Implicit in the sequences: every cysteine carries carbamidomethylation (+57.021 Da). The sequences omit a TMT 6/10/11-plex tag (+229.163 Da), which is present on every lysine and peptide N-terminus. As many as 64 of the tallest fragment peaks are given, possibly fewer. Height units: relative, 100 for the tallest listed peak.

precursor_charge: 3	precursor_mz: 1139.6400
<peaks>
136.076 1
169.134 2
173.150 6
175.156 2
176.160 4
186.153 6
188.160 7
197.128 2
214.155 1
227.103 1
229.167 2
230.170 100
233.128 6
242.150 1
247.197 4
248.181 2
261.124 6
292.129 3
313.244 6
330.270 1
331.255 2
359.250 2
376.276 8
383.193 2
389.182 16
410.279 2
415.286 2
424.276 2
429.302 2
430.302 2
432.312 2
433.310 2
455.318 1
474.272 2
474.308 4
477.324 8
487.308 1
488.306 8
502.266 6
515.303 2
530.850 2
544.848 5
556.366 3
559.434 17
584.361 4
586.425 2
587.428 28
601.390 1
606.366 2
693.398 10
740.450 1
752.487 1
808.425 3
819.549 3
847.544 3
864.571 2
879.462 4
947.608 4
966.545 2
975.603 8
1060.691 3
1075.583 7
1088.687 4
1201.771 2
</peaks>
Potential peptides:
1) KPYQLIAQDNEPEKPVADSETK 99%
Elemental formula: C141[13C]16H254N32[15N]4O47
Theoretical neutral mass: 3415.9010 Da
Mass error: -0.8 ppm
Cleavages seen: 12 of 21
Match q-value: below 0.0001
Species: Mus musculus
Neutral mass: 3415.898 Da
Residues whose order the peaks leave open: P2-Y3, A7-K14, P15-V16
Identified fragments: {"imm Y": 136.076, "intact tag": 230.170, "y1-NH3": 359.250, "y1": 376.276, "int. PVAD": 383.193, "int. PYQ": 389.182, "b3++": 424.276, "y2": 477.324, "b4++": 488.306, "int. PYQL": 502.266, "b5++": 544.848, "a1": 559.434, "int. PEK": 584.361, "b1": 587.428, "b6++": 601.390, "y3": 606.366, "y4": 693.398, "y5": 808.425, "a3": 819.549, "b3": 847.544, "y6": 879.462, "a4": 947.608, "b4": 975.603, "a5": 1060.691, "y8": 1075.583, "b5": 1088.687, "b6": 1201.771}

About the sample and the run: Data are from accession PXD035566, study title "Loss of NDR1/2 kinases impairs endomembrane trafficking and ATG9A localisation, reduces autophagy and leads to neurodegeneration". Species of origin: Mus musculus. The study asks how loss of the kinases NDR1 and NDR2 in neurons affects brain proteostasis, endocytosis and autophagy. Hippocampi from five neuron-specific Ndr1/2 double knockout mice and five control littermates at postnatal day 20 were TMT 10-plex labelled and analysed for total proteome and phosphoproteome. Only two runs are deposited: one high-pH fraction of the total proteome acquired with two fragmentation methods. Sample conditions: strain: C57BL/6J background; material: hippocampus; time: postnatal day 20; extract: total proteome (phospho-enrichment flow-through), high-pH reversed-phase fraction; tmt mix: 5 control and 5 Ndr1/2 double knockout hippocampi; fraction: high-pH fraction 4. Peptides were generated by digestion with trypsin. Fragment spectra were generated by HCD and measured on Orbitrap Eclipse.